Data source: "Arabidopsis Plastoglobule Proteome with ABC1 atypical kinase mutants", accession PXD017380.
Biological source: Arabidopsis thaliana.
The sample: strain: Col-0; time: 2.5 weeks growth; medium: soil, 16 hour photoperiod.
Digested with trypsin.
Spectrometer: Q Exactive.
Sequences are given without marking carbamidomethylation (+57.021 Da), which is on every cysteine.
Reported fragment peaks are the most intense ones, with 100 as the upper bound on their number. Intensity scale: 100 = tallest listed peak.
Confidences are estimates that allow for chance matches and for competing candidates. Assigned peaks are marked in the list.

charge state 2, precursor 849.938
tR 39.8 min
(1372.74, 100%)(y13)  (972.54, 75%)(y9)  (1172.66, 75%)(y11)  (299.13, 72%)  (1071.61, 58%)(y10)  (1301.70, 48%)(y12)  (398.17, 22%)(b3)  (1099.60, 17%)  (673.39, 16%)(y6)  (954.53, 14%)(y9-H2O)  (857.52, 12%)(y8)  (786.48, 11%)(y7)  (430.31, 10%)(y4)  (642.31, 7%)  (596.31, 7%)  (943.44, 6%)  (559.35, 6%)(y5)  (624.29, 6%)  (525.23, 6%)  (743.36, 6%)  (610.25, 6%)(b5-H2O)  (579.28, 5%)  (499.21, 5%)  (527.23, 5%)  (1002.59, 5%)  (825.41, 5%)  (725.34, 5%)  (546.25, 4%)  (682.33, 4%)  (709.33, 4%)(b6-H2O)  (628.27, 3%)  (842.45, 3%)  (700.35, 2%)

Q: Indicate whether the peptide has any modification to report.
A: Yes. Modification entry: formylation on S7.

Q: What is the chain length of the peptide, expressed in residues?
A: Residue count: 15.

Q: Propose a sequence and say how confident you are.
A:
  YYAETVS(+27.99)ALNEVLAK (highly likely)

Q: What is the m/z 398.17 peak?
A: The peak at m/z 398.17 belongs to b3, i.e. the first 3 residues (YYA), charge 1+.

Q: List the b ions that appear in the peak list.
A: b3.